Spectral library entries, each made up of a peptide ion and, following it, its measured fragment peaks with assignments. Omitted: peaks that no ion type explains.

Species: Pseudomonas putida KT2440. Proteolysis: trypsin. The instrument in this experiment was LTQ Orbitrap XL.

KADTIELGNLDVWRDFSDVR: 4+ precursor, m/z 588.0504
274.187(100.0) (y2);658.339(28.9) (b6);647.813(25.2) (y10++);789.884(23.4) (y13++);590.295(12.3) (y9++)
761.374(11.3) (y12++);529.298(9.4) (b5);175.119(7.1) (y1);781.378(6.6) (y13-NH3++);704.350(4.4) (y11++)
540.766(4.0) (y8++);846.423(2.0) (y14++);623.324(1.8) (y5);215.138(1.7) (internal-TI);416.211(1.7) (b4)
Estimated probability: 0.99